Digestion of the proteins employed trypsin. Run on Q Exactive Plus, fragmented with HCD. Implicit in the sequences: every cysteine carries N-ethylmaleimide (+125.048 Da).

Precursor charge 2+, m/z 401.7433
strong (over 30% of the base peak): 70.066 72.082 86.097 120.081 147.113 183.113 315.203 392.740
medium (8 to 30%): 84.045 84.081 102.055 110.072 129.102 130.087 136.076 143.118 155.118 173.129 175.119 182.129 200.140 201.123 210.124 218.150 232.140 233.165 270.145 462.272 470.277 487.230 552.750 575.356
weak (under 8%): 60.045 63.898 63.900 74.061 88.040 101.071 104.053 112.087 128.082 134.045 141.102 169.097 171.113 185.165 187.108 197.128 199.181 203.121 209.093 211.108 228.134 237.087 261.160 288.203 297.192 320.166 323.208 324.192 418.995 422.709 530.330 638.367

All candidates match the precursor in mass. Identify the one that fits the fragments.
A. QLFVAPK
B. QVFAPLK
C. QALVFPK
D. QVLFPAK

D fits best. Matching the b and y ions to the spectrum gives 2 for A, 3 for B, 1 for C and 6 for D.

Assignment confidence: secure
Matched peaks: 70.066: immonium P | 72.082: immonium V | 84.045: immonium Q-NH3 | 84.081: immonium K-NH3 | 86.097: immonium L/I | 101.071: a1 | 120.081: immonium F | 129.102: y1-H2O | 130.087: y1-NH3 | 141.102: internal-PA-CO | 147.113: y1 | 169.097: internal-PA | 200.140: a2 | 201.123: y2-NH3 | 210.124: b2-H2O | 211.108: b2-NH3 | 218.150: y2 | 228.134: b2 | 233.165: internal-LF-CO | 261.160: internal-LF | 297.192: y3-H2O | 315.203: y3 | 323.208: b3-H2O | 324.192: b3-NH3 | 392.740: precursor-H2O^2+ | 462.272: y4 | 470.277: b4-H2O | 575.356: y5 | 638.367: b6-H2O